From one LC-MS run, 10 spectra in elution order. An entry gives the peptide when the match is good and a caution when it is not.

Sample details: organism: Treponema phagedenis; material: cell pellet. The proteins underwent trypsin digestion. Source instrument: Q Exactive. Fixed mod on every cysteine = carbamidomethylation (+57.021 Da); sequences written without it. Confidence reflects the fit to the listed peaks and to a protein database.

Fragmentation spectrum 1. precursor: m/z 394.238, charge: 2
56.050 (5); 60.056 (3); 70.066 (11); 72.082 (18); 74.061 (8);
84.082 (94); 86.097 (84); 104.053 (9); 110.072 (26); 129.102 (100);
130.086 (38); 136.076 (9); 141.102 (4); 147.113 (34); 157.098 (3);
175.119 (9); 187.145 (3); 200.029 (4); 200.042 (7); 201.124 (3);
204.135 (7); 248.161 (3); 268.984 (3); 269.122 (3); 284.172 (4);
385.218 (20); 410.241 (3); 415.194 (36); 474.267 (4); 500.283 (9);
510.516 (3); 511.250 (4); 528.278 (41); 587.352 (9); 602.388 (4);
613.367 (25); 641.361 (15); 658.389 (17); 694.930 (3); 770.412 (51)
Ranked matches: not identified
Neutral mass: 786.461 Da

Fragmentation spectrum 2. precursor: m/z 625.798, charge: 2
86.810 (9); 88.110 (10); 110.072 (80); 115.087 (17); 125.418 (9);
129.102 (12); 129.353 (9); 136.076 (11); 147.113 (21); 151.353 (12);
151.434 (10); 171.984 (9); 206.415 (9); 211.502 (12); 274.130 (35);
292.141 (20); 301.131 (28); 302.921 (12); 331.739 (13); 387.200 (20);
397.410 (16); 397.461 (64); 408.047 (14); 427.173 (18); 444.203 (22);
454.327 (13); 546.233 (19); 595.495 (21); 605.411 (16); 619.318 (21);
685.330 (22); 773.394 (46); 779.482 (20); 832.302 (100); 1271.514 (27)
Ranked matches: no peptide assigned
Neutral mass: 1249.581 Da

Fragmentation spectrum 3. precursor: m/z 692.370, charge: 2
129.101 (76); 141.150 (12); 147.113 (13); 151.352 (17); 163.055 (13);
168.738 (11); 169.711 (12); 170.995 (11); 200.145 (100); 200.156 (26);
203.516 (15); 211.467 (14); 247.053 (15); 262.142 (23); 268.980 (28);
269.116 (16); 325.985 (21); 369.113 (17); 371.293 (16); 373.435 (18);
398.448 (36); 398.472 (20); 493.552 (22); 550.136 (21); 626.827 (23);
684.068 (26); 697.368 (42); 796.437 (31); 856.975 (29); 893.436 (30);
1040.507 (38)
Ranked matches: no peptide assigned
Neutral mass: 1382.725 Da

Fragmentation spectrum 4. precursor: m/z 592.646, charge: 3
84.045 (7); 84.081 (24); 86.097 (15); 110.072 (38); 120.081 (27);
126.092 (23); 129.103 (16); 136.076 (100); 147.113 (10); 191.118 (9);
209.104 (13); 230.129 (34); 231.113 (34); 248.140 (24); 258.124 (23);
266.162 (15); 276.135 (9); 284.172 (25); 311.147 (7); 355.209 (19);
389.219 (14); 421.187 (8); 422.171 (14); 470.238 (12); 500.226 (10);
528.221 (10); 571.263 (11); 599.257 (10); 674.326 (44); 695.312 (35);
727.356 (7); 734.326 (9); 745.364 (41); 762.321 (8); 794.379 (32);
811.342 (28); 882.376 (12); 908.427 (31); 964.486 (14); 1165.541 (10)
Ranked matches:
- TGRRFICEVLGGPDAK (prob. 50%)
Neutral mass: 1774.916 Da
Fragment matches: 84.045 = imm(E-18); 84.081 = imm(K-17); 86.097 = imm(L/I); 120.081 = imm(F); 129.103 = y1-18; 147.113 = y1
Likely also present: QFYAGFDAHK/2 at m/z 592.28, with 276.135 = b2; 284.172 = y2; 355.209 = y3; 470.238 = y4; 674.326 = y6; 745.364 = y7; 908.427 = y8

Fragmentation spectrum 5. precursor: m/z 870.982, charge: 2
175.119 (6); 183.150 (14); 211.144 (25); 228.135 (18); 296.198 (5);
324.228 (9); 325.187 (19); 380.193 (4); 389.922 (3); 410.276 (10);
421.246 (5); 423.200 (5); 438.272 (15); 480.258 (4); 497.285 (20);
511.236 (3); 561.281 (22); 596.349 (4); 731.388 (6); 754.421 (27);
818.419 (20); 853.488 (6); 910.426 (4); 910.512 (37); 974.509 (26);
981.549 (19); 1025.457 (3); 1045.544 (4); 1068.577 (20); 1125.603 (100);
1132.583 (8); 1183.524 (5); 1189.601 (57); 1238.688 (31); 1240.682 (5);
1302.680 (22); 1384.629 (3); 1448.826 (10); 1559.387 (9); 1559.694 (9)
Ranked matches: no peptide assigned
Neutral mass: 1739.949 Da
Some peaks fit a peptide that may have been co-isolated: INPLIGSAGVSAVPM[Oxidation]AAR/2 at m/z 870.48, with 175.119 = y1; 228.135 = b2; 325.187 = b3; 438.272 = b4; 561.281 = y5; 731.388 = y7; 818.419 = y8; 974.509 = y10; 1045.544 = y11; 1132.583 = y12; 1189.601 = y13; 1302.680 = y14

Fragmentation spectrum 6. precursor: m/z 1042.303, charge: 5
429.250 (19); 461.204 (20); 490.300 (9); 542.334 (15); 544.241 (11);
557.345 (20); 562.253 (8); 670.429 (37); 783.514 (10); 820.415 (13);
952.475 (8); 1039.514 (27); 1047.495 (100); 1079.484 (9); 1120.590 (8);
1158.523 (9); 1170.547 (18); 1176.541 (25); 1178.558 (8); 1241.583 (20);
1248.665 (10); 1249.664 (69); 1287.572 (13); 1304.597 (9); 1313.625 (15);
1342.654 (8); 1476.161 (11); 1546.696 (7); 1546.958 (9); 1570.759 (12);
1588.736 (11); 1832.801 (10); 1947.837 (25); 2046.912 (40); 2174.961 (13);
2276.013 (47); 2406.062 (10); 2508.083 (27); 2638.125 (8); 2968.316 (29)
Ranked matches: no reliable match
Neutral mass: 5206.479 Da

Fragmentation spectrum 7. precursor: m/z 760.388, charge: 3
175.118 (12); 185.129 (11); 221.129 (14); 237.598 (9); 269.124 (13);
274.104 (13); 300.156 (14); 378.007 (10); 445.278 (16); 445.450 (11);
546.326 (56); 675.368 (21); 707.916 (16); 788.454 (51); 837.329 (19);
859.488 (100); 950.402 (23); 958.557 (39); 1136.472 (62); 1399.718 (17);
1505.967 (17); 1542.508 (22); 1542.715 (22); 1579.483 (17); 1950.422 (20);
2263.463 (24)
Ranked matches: no reliable match
Neutral mass: 2278.142 Da
Some peaks fit a peptide that may have been co-isolated: SGETEDAFIADLAVALETGQIK/3 at m/z 760.06, with 274.104 = b3; 445.278 = y4; 546.326 = y5; 675.368 = y6; 788.454 = y7; 837.329 = b8; 859.488 = y8; 958.557 = y9; 1136.472 = b11

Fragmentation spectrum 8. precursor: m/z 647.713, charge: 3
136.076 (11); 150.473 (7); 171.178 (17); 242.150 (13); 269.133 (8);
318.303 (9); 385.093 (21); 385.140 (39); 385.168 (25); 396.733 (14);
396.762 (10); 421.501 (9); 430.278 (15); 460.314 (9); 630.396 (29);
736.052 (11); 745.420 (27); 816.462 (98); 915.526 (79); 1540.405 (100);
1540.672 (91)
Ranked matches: no peptide assigned
Neutral mass: 1940.117 Da

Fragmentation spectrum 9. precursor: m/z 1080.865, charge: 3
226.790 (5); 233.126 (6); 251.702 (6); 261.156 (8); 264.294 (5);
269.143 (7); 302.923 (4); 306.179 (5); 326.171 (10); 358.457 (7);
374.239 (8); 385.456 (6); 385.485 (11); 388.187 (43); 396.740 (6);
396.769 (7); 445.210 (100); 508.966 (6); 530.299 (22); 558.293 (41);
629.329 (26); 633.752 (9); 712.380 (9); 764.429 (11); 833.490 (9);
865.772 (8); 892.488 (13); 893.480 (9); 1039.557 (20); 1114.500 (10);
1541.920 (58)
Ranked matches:
- [Gln->pyro-Glu]-QIYGIAAPLDFQTCYYNTVFGAGGYILNK (prob. 90%)
Share of listed intensity explained: 63% | Bonds covered: 9 of 28 | Neutral mass: 3239.573 Da
Fragment matches: 261.156 = y2; 326.171 = internal-PLD; 374.239 = y3; 388.187 = b3; 445.210 = b4; 530.299 = a5; 558.293 = b5; 629.329 = b6; 764.429 = y7; 892.488 = y9; 893.480 = b9-17; 1039.557 = y10

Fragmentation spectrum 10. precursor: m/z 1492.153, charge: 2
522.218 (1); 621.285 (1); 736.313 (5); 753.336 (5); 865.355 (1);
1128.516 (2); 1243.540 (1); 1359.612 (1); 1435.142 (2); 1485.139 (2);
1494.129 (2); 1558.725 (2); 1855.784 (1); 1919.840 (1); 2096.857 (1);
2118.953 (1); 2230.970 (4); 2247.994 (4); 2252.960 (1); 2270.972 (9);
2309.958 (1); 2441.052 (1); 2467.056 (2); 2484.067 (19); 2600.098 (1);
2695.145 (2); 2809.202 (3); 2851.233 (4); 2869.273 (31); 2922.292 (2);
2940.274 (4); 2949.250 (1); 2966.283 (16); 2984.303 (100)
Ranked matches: none found
Neutral mass: 2982.291 Da